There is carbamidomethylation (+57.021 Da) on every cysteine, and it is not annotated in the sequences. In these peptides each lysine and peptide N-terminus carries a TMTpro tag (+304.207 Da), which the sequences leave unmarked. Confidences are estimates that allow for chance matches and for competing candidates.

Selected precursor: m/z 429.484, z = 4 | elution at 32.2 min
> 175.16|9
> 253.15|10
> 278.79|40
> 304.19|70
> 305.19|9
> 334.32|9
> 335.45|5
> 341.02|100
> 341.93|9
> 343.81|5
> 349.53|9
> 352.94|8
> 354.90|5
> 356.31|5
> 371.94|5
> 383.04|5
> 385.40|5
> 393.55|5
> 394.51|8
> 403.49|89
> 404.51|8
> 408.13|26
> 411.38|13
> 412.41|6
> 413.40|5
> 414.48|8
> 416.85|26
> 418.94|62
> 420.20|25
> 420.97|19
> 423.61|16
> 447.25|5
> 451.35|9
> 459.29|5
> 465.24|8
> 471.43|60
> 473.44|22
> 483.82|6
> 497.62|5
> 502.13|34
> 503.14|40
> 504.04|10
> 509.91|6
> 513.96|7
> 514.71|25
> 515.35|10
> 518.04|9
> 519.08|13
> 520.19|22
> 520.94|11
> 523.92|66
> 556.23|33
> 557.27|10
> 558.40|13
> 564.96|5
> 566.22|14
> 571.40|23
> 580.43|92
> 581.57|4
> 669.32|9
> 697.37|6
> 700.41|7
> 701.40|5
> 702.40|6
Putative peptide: RNEQLTLHDER
Confidence: 99%
Next best: none found
Modifications: only the fixed ones | Formula: C65[13C]7H120N22[15N]2O24 | Backbone bonds with an ion: 6 of 10 | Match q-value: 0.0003 | Protein: Protein LTV1 homolog (LTV1, Q96GA3) | Order not fixed by the main ion series: R1-Q4, H8-D9
Ion assignments:
y1	175.16
y2	304.19
y4	556.23
y4^2+	278.79
y5	669.32
b4^2+	416.85
b5^2+	473.44
b6^2+	523.92
b7^2+	580.43
b9^3+	471.43
b2-NH3	558.40
y3 or y10^3+	418.94
y4 iso1	557.27

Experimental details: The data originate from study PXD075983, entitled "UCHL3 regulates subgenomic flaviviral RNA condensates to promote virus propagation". The sample analysed here came from Homo sapiens. Biotin-labelled proteins captured on streptavidin magnetic beads, eluted by boiling, digested, TMT labelled, peptides fractionated; LC-MS/MS on Q Exactive Orbitrap. Experimental condition: strain: HEK293; material: streptavidin pulldown of cell lysate; extract: biotinylated proteins (BASU proximity labelling, streptavidin enrichment); mixed conditions: ZIKV sfRNA-BoxB or control RNA motif, Zika virus or mock infection. Proteolytic enzyme: trypsin. MS instrument: Q Exactive HF | fragmentation: CID. Expect fragment mass errors of up to 0.5 m/z.